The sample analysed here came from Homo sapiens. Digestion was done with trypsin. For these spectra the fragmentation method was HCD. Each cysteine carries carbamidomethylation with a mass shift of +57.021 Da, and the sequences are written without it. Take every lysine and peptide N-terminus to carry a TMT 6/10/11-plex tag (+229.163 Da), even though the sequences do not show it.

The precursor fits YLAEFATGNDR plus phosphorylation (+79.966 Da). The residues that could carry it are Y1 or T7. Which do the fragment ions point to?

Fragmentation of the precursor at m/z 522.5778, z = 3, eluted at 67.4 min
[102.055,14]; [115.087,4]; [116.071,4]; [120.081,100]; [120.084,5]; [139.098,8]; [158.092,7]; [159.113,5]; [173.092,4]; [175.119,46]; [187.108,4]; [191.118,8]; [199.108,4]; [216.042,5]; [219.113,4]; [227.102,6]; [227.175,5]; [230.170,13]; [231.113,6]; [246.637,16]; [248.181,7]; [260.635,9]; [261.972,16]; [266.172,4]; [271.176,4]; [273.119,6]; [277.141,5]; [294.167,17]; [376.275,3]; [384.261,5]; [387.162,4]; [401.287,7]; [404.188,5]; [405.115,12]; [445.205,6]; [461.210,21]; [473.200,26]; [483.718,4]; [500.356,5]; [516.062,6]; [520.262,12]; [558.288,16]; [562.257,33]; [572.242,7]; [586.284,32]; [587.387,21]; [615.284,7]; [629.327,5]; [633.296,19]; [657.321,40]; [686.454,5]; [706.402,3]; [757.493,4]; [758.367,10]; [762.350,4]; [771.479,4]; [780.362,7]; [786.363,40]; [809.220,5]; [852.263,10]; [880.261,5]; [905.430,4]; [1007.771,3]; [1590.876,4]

Assigned site Y1: Y[+79.9663]LAEFATGNDR. For y5 at 562.257, b3 at 657.321 and b4 at 786.363, Y1 gives a match and placement on T7 gives none.

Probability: 0.99
Peak assignments: 102.055: imm E | 120.081: imm F | 158.092: y1-NH3 | 173.092: int. AT | 175.119: y1 | 191.118: int. FA-CO | 216.042: imm Y(ph) | 219.113: int. FA | 230.170: whole tag | 273.119: y2-NH3 | 387.162: y3-NH3 | 404.188: y3 | 445.205: a1 | 461.210: y4 | 473.200: b1 | 558.288: a2 | 562.257: y5 | 586.284: b2 | 615.284: y6-H2O | 629.327: a3 | 633.296: y6 | 657.321: b3 | 758.367: a4 | 762.350: y7-H2O | 780.362: y7 | 786.363: b4